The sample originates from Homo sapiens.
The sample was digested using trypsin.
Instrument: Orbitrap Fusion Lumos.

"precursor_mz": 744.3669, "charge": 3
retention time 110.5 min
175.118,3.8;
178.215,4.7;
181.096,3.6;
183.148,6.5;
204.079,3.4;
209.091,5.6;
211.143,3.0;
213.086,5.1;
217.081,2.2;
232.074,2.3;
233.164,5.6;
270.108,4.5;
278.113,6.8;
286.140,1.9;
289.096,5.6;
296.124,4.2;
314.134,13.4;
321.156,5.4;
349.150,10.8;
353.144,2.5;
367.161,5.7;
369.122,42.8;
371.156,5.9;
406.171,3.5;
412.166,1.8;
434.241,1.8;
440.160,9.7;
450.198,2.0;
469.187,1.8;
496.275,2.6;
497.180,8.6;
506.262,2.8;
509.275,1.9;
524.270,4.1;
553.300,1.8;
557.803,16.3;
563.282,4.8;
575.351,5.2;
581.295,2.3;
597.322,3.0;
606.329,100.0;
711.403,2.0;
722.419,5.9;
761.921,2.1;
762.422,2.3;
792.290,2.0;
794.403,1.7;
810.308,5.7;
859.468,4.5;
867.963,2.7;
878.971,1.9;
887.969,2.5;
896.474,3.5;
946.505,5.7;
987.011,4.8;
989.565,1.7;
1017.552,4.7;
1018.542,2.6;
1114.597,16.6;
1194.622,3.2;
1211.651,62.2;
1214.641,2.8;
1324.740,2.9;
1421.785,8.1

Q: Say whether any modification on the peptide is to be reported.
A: Yes. Modification list: cyclisation to pyroglutamate on the N-terminus and carbamidomethylation on C3.

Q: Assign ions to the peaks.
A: y1 (175.118), a2 (181.096), int. PI-CO (183.148), int. C(+57.02)A-CO (204.079), b2 (209.091), int. PI (211.143), int. PD (213.086), int. DT (217.081), int. C(+57.02)A (232.074), int. GPD (270.108), int. C(+57.02)AG (289.096), int. PDT-H2O (296.124), int. PDT (314.134), b3 (369.122), int. GPDT (371.156), a4 (412.166), b4 (440.160), a5 (469.187), b5 (497.180), y9++ (509.275), int. PDTPI (524.270), y10++ (557.803), y5 (575.351), y11-H2O++ (597.322), y11++ (606.329), y13++ (711.403), y6 (722.419), y14++ (761.921), y14++ M+1 (762.422), b8-H2O (792.290), b8 (810.308), y7 (859.468), y16++ (867.963), y17-NH3++ (887.969), y17++ (896.474), y8 (946.505), y9 (1017.552), y10 (1114.597), y11-NH3 (1194.622), y11 (1211.651), y12 (1324.740), y13 (1421.785)

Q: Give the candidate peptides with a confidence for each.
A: {"(-17.03)-QPC(+57.02)AGPDTPIPPASHFSLSLR": 0.99}

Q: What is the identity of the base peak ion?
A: m/z 606.329 is labelled y11++, which refers to the last 11 residues (PPASHFSLSLR), charge 2+.